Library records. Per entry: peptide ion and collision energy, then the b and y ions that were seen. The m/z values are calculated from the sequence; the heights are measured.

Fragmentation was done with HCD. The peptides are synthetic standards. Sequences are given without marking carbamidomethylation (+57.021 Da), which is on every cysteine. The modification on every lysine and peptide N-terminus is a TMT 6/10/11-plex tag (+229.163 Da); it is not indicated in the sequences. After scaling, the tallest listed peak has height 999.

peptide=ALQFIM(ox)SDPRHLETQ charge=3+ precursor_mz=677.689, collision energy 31
peak 689.42 I=999 b4
peak 542.35 I=739 b3
peak 248.12 I=699 y2
peak 147.08 I=649 y1
peak 880.46 I=569 y7
peak 440.74 I=380 y7^2+
peak 1151.60 I=320 b8
peak 771.41 I=300 b11^2+
peak 802.50 I=290 b5
peak 892.47 I=230 b13^2+
peak 414.29 I=160 b2
peak 702.88 I=120 b10^2+
peak 827.95 I=110 b12^2+
peak 943.00 I=80 b14^2+
peak 1229.56 I=80 y10
peak 301.21 I=60 b1
peak 1082.52 I=60 y9
peak 615.28 I=50 y10^2+
peak 627.31 I=40 y5
peak 377.17 I=30 y3
peak 541.76 I=30 y9^2+
peak 949.54 I=30 b6
peak 490.25 I=20 y4
peak 671.82 I=20 y11^2+
peak 783.41 I=20 y6
peak 995.49 I=20 y8
peak 498.25 I=10 y8^2+
peak 745.36 I=10 y12^2+
peak 1342.64 I=10 y11

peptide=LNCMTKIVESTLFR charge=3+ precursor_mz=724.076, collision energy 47
peak 175.12 I=999 y1
peak 343.25 I=440 b1
peak 603.84 I=400 b6^2+
peak 623.35 I=310 y5
peak 457.30 I=270 b2
peak 617.33 I=240 b3
peak 660.38 I=230 b7^2+
peak 774.44 I=160 b9^2+
peak 851.46 I=140 y7
peak 709.92 I=130 b8^2+
peak 752.39 I=120 y6
peak 817.95 I=120 b10^2+
peak 849.42 I=120 b5
peak 748.37 I=110 b4
peak 322.19 I=100 y2
peak 435.27 I=80 y3
peak 964.55 I=80 y8
peak 536.32 I=50 y4
peak 661.41 I=50 y9^2+

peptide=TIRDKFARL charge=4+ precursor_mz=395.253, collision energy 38
peak 331.22 I=999 b1
peak 444.30 I=509 b2
peak 489.80 I=490 y6^2+
peak 506.31 I=430 y4
peak 358.22 I=350 b4^2+
peak 359.24 I=320 y3
peak 432.29 I=300 y5^2+
peak 407.26 I=200 b6^3+
peak 300.71 I=170 b3^2+
peak 378.90 I=140 y7^3+
peak 132.10 I=100 y1
peak 288.20 I=90 y2
peak 416.60 I=90 y8^3+
peak 645.90 I=80 b7^2+
peak 715.43 I=80 b4

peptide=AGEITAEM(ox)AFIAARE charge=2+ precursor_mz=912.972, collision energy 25
peak 487.27 I=999 b3
peak 600.36 I=679 b4
peak 301.21 I=569 b1
peak 839.45 I=549 b14^2+
peak 901.48 I=480 b7
peak 446.24 I=360 y4
peak 701.40 I=320 b5
peak 772.44 I=230 b6
peak 924.46 I=210 y8
peak 559.32 I=200 y5
peak 304.16 I=160 y2
peak 358.23 I=150 b2
peak 1225.59 I=150 y11
peak 375.20 I=130 y3
peak 777.43 I=120 y7
peak 706.39 I=110 y6
peak 1338.67 I=100 y12
peak 1124.54 I=80 y10
peak 1053.50 I=70 y9
peak 1524.74 I=70 y14
peak 1379.71 I=60 b11
peak 1266.62 I=50 b10